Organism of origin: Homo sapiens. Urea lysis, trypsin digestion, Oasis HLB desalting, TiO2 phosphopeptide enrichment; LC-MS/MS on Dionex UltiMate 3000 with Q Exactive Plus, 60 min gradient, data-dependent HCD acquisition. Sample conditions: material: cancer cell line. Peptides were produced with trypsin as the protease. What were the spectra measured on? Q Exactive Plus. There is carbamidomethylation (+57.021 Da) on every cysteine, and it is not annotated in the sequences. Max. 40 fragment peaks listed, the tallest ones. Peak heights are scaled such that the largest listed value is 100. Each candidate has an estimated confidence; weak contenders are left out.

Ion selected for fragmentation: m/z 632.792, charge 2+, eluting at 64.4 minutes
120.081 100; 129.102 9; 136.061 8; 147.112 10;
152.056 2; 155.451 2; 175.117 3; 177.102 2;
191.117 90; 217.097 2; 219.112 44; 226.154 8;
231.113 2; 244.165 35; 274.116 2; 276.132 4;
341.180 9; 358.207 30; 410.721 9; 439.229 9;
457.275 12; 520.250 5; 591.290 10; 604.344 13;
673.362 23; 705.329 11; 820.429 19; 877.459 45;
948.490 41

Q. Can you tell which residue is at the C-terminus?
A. K (lysine).

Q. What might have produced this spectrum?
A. AFAGFS(ph)FVNPK
Confidence in the match: very high, 99%
Alternative assignments: none close

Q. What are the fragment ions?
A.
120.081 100 imm. F; 129.102 9 y1-H2O; 136.061 8 n/a; 147.112 10 y1;
152.056 2 n/a; 155.451 2 n/a; 175.117 3 n/a; 177.102 2 n/a;
191.117 90 a2; 217.097 2 n/a; 219.112 44 b2; 226.154 8 y2-H2O;
231.113 2 n/a; 244.165 35 y2; 274.116 2 n/a; 276.132 4 internal-FAG;
341.180 9 y3-NH3; 358.207 30 y3; 410.721 9 y7-H3PO4++; 439.229 9 y8-H3PO4++;
457.275 12 y4; 520.250 5 n/a; 591.290 10 n/a; 604.344 13 y5;
673.362 23 y6-H3PO4; 705.329 11 n/a; 820.429 19 y7-H3PO4; 877.459 45 y8-H3PO4;
948.490 41 y9-H3PO4